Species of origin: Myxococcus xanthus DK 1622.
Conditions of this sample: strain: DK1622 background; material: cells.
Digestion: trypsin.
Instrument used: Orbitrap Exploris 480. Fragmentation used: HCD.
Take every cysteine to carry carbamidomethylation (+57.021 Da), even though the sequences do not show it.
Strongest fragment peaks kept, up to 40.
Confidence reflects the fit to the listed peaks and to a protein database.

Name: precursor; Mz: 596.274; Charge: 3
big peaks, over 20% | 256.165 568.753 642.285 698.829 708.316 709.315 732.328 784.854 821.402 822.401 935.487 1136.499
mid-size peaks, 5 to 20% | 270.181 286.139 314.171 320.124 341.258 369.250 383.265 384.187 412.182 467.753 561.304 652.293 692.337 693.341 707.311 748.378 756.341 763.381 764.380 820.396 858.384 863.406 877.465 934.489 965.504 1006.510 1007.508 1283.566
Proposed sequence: AFGDLFGSEDQREGMK (prob. 99%)
Elemental formula: C76H115N21O27S
Calculated monoisotopic mass: 1785.7992 Da
Explained intensity: 38%
Bonds covered: 8 of 15
Protein's organism: Myxococcus xanthus
Observed mass: 1785.800 Da
Residues the ladder does not order: G7-E9, Q11-K16
What each peak is:
* 286.139 = internal GDL
* 320.124 = internal FGD
* 568.753 = y10²⁺
* 642.285 = y11²⁺
* 698.829 = y12²⁺
* 748.378 = y6
* 756.341 = y13²⁺
* 784.854 = y14²⁺
* 858.384 = y15²⁺
* 863.406 = y7
* 1136.499 = y10
* 1283.566 = y11
Likely also present: VGVLLGGMSAER, charge 2, m/z 594.83; its peaks: b3 256.165, b4 369.250, y7 707.311, y8 820.396